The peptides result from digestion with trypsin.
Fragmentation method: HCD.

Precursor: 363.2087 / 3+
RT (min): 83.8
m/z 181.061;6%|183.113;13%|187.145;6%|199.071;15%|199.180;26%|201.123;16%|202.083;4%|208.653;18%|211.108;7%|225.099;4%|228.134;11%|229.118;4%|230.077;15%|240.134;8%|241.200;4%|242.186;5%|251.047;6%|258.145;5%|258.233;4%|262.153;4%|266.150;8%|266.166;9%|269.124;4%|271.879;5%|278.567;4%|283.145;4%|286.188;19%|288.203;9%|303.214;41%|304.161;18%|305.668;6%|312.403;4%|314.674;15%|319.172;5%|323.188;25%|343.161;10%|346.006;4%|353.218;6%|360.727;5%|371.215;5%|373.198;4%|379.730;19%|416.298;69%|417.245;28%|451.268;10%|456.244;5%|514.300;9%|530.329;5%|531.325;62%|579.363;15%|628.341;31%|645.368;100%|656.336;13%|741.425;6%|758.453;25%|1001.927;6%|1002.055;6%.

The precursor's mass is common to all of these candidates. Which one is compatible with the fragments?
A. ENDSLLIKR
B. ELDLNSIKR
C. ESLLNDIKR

Best fit: C
The number of matched b and y ions is 3 for A, 3 for B and 9 for C.

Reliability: firm, 99%
Interpreted peaks: 183.113 -> int(SL-H2O), 199.071 -> b2-H2O, 201.123 -> int(SL), 202.083 -> int(ND-CO), 208.653 -> y3 2+, 228.134 -> int(LN), 229.118 -> int(DI), 230.077 -> int(ND), 242.186 -> int(IK), 266.166 -> y4 2+, 286.188 -> y2-NH3, 303.214 -> y2, 314.674 -> y5-NH3 2+, 323.188 -> y5 2+, 343.161 -> int(LND), 371.215 -> y6-NH3 2+, 379.730 -> y6 2+, 416.298 -> y3, 456.244 -> int(LLND), 514.300 -> y4-NH3, 531.325 -> y4, 628.341 -> y5-NH3, 645.368 -> y5, 741.425 -> y6-NH3, 758.453 -> y6